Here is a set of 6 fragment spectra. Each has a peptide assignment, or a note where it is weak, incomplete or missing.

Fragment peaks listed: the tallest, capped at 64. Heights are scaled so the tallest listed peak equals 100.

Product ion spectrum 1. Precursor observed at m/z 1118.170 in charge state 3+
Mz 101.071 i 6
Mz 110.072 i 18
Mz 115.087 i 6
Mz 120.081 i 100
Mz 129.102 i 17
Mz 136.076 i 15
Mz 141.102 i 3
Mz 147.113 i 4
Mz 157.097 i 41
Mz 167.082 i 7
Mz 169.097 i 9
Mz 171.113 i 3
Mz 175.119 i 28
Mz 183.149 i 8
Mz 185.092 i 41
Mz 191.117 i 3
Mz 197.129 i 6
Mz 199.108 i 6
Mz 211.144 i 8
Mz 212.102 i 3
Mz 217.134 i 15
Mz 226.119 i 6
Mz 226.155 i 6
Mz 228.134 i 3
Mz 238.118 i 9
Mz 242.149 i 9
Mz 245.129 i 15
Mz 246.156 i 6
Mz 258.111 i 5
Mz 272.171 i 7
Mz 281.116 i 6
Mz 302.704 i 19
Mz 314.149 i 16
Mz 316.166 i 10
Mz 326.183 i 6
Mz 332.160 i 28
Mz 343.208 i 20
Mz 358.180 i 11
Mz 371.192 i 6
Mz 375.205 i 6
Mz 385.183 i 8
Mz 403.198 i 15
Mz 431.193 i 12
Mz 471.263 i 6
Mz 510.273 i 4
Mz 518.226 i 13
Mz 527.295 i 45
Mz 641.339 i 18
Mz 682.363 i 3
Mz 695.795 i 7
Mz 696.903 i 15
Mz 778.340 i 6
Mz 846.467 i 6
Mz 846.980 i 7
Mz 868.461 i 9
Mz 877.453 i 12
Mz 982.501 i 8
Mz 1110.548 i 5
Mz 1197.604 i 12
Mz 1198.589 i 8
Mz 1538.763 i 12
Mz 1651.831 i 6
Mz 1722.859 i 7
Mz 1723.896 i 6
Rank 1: SPFADGTSN[+0.9840]GS[+79.9663]YDHLALGGNLSQNNLNPSPAR (doubtful, 25%); or SPFADGTS[+79.9663]NGSYDHLALGGNLSQNNLNPSPAR with an M+1 precursor (doubtful, 25%); or SPFADGTSNGS[+79.9663]YDHLALGGNLSQNNLNPSPAR with an M+1 precursor (doubtful, 20%); or SPFADGT[+79.9663]SNGSYDHLALGGNLSQNNLNPSPAR with an M+1 precursor (doubtful, 10%)
Measured neutral mass: 3351.488 Da
Assigned peaks (top candidate): 101.071 immonium Q, 110.072 immonium H, 120.081 immonium F, 136.076 immonium Y, 141.102 int. PA-CO, 157.097 a2, 167.082 b2-H2O, 169.097 int. PA, 171.113 int. LG, 175.119 y1, 185.092 b2, 212.102 int. NP, 217.134 int. PF-CO, 228.134 int. NL, 242.149 int. ALG, 245.129 int. PF, 246.156 y2, 314.149 b3-H2O, 316.166 int. PFA, 326.183 y3-NH3, 332.160 b3, 343.208 y3, 375.205 a4, 385.183 b4-H2O, 403.198 b4, 431.193 int. PFAD, 510.273 y5-NH3, 518.226 b5, 527.295 y5, 641.339 y6, 868.461 y8, 982.501 y9, 1110.548 y10, 1197.604 y11, 1538.763 y15, 1651.831 y16, 1722.859 y17

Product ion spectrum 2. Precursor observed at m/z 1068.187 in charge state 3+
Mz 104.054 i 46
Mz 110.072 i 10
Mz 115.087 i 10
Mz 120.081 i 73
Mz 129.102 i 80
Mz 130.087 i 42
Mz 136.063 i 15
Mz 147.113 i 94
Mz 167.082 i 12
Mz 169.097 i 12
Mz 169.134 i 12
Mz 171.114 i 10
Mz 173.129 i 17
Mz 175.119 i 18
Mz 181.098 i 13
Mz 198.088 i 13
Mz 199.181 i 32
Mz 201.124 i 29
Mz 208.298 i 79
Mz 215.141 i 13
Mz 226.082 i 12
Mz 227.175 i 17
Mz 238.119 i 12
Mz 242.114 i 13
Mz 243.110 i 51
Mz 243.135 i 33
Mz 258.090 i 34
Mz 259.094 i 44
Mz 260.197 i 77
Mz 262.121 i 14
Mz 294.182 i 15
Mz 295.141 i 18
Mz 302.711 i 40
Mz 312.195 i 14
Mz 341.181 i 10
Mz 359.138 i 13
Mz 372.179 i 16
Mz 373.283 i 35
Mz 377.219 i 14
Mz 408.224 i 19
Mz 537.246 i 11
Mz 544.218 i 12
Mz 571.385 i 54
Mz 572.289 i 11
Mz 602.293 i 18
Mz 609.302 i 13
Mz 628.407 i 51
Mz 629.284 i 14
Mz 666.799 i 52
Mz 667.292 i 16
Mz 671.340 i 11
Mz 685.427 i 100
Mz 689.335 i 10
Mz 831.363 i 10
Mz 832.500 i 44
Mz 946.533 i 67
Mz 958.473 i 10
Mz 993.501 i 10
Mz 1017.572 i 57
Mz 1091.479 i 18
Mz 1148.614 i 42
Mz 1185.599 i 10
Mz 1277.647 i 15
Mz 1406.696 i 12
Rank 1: QNPPS[+79.9663]LSSTVTTGMSLIEEMANFGGPTLLK with an M+2 precursor (doubtful, 35%); or QNPPSLS[+79.9663]STVTTGMSLIEEMANFGGPTLLK with an M+2 precursor (doubtful, 25%); or QNPPSLSS[+79.9663]TVTTGMSLIEEMANFGGPTLLK with an M+2 precursor (doubtful, 20%); or QNPPSLSST[+79.9663]VTTGMSLIEEMANFGGPTLLK with an M+2 precursor (doubtful, 5%)
Same sequence; the site is what is uncertain.
Species: Neurospora crassa; Measured neutral mass: 3201.539 Da (M+2 peak)
Assigned peaks (top candidate): 104.054 immonium M, 120.081 immonium F, 129.102 y1-H2O, 130.087 y1-NH3, 147.113 y1, 173.129 int. LS-CO, 199.181 int. LI-CO, 201.124 int. LS, 215.141 int. TL, 226.082 b2-NH3, 227.175 int. LI, 243.110 b2, 243.135 int. IE, 259.094 int. EE, 260.197 y2, 262.121 int. NF, 294.182 int. PTL-H2O, 312.195 int. PTL, 372.179 int. IEE, 373.283 y3, 571.385 y5, 628.407 y6, 685.427 y7, 832.500 y8, 946.533 y9, 993.501 b10-H3PO4, 1017.572 y10, 1091.479 b10, 1148.614 y11, 1277.647 y12, 1406.696 y13

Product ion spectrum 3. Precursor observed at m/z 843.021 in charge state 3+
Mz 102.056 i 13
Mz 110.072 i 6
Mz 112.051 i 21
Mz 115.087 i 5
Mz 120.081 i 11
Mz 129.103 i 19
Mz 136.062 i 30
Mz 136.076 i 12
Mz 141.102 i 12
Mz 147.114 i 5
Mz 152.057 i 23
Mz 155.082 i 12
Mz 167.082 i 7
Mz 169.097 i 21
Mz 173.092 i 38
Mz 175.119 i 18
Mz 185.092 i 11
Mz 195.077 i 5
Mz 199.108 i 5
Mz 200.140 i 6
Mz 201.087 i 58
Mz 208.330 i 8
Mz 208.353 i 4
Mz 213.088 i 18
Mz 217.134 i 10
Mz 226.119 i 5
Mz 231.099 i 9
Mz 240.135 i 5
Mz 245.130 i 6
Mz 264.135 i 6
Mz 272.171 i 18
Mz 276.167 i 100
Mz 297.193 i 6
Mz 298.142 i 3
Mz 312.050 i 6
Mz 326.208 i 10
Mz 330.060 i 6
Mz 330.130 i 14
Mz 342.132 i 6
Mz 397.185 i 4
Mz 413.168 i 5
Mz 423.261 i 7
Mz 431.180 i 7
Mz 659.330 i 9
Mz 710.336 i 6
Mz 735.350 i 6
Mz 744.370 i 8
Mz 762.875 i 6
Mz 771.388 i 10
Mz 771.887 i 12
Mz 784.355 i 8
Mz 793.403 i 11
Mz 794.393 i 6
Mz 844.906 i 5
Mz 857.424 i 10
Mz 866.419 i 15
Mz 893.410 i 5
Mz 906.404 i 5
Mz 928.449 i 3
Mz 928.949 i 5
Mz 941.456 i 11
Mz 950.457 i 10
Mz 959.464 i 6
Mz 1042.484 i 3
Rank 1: AEETPAPFTS[+79.9663]PS[+79.9663]ETRSSTVDTR with an M+1 precursor (doubtful, 10%); or AEETPAPFTS[+79.9663]PSETRSS[+79.9663]TVDTR with an M+1 precursor (doubtful, 10%); or AEETPAPFTS[+79.9663]PSETRS[+79.9663]STVDTR with an M+1 precursor (doubtful, 10%); or AEETPAPFTS[+79.9663]PSETRSST[+79.9663]VDTR with an M+1 precursor (doubtful, 5%)
Same sequence; the site is what is uncertain.
Measured neutral mass: 2526.041 Da (M+1 peak)
Assigned peaks (top candidate): 102.056 immonium E, 120.081 immonium F, 173.092 a2, 175.119 y1, 201.087 b2, 276.167 y2, 330.130 b3, 413.168 b4-H2O, 431.180 b4, 659.330 y12-H3PO4 2+

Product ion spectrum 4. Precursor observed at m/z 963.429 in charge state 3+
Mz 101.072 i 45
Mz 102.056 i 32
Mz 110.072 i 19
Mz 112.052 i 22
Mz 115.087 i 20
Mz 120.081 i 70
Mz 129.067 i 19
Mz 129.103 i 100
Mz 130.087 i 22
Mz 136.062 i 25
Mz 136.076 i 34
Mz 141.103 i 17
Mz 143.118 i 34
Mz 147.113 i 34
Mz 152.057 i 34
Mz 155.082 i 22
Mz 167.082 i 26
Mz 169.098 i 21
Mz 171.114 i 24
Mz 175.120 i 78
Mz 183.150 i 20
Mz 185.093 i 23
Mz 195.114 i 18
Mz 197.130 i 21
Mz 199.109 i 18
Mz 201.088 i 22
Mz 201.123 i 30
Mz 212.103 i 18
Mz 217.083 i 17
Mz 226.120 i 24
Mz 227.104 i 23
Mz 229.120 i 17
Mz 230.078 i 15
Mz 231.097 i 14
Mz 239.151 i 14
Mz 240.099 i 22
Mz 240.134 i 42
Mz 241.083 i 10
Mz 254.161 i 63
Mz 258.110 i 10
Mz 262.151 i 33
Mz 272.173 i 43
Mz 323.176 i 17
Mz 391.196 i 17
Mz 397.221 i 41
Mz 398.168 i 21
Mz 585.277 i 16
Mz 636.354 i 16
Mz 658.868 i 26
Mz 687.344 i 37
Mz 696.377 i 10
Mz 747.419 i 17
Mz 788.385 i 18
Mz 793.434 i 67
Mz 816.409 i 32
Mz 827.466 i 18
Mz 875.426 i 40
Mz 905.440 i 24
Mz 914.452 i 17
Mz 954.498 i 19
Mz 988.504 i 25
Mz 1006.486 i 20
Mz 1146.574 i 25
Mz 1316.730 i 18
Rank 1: KNSDLEALS[+79.9663]EQAEEQQTSNEALESR with an M+2 precursor (leaning, 65%); or KNS[+79.9663]DLEALSEQAEEQQTSNEALESR with an M+2 precursor (doubtful, 15%)
Same sequence; the site is what is uncertain.
Measured neutral mass: 2887.265 Da (M+2 peak)
Assigned peaks (top candidate): 101.072 immonium Q, 102.056 immonium E, 175.120 y1, 226.120 b2-NH3, 262.151 y2, 391.196 y3, 905.440 y8, 1006.486 y9

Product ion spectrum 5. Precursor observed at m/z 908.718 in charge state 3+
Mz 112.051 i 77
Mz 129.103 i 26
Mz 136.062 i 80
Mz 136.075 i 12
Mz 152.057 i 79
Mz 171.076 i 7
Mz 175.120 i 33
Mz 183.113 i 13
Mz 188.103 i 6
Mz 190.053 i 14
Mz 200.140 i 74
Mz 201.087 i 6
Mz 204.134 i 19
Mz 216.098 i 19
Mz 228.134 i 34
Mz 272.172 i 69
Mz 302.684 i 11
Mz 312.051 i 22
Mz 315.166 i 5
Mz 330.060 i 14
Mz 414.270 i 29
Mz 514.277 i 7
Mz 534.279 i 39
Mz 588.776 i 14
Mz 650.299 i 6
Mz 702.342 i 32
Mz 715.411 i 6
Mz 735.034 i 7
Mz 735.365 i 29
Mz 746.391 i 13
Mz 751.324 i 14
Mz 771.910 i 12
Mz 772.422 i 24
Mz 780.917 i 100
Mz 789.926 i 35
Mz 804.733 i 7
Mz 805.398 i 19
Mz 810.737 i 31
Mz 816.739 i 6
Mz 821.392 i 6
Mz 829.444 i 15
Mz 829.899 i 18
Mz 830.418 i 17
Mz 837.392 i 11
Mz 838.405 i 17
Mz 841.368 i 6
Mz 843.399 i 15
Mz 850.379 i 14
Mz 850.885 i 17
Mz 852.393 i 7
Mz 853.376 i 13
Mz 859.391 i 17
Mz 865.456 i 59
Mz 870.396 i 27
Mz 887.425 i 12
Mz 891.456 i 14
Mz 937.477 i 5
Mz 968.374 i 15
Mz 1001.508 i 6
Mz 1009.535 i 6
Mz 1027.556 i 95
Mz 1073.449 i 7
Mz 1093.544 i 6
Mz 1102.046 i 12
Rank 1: NLSDQS[+79.9663]KDPS[+79.9663]RAGT[+79.9663]PTGGPSTVVGR (leaning, 70%); or NLS[+79.9663]DQSKDPS[+79.9663]RAGT[+79.9663]PTGGPSTVVGR (doubtful, 10%)
Same sequence; the site is what is uncertain.
Species: Neurospora crassa; Measured neutral mass: 2723.132 Da
Assigned peaks (top candidate): 175.120 y1, 200.140 a2, 216.098 int. TGG, 228.134 b2, 315.166 b3, 514.277 y11 2+, 715.411 y7, 772.422 y8, 829.444 y9, 829.899 y17-H3PO4 2+, 870.396 b8-H3PO4, 887.425 y18-H3PO4 2+, 968.374 b8, 1009.535 y11-H2O, 1027.556 y11

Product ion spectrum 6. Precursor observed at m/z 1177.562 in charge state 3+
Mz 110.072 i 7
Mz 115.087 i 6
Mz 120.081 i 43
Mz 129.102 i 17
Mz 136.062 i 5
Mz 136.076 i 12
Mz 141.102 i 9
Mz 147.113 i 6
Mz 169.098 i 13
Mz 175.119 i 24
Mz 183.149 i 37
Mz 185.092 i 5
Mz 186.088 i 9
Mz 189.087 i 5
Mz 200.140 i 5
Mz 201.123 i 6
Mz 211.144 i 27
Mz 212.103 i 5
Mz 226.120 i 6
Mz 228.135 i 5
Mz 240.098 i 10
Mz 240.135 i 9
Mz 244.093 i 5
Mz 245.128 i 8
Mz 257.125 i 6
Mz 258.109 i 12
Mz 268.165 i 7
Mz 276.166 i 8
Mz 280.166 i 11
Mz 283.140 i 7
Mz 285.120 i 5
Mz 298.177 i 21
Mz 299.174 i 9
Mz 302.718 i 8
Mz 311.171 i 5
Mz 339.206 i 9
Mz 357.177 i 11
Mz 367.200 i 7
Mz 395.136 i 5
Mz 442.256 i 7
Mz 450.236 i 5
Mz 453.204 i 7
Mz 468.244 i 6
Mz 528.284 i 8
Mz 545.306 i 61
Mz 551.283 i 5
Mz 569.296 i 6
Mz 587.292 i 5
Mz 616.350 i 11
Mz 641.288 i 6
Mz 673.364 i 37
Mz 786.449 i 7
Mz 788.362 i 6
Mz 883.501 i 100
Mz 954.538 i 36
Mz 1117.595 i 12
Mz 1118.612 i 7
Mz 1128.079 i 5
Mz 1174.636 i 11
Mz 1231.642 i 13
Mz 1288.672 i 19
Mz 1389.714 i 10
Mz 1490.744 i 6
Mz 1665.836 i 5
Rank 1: STSVNS[+79.9663]TFSFAANLFPLSSTTGGGYAPLGAPTATR with an M+2 precursor (doubtful, 30%); or STS[+79.9663]VNSTFSFAANLFPLSSTTGGGYAPLGAPTATR with an M+2 precursor (doubtful, 20%); or STSVNST[+79.9663]FSFAANLFPLSSTTGGGYAPLGAPTATR with an M+2 precursor (doubtful, 15%); or STSVNSTFS[+79.9663]FAANLFPLSSTTGGGYAPLGAPTATR with an M+2 precursor (doubtful, 10%)
Same sequence; the site is what is uncertain.
Measured neutral mass: 3529.664 Da (M+2 peak)
Assigned peaks (top candidate): 120.081 immonium F, 136.076 immonium Y, 141.102 int. AP-CO, 169.098 int. AP, 175.119 y1, 183.149 int. PL-CO, 186.088 int. AN, 189.087 b2, 200.140 int. NL-CO, 201.123 int. LS, 211.144 int. PL, 226.120 int. GAP, 228.135 int. NL, 245.128 int. FP, 257.125 int. AAN, 258.109 b3-H2O, 268.165 int. PLG, 276.166 y2, 280.166 int. PLS-H2O, 298.177 int. PLS, 299.174 int. ANL, 339.206 int. APLG, 357.177 b4-H2O, 442.256 y9 2+, 528.284 y5-NH3, 545.306 y5, 616.350 y6, 673.364 y7, 786.449 y8, 883.501 y9, 954.538 y10, 1117.595 y11, 1174.636 y12, 1231.642 y13, 1288.672 y14, 1389.714 y15, 1490.744 y16

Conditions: The sample was taken from Neurospora crassa. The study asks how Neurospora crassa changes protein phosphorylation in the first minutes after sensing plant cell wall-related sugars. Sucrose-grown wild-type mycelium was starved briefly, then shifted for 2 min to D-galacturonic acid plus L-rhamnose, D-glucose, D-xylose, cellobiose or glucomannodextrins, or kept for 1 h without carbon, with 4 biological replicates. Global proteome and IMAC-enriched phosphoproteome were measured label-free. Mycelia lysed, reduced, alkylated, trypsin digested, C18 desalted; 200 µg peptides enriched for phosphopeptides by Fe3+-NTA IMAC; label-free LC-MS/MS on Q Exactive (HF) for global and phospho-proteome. The protease here was trypsin.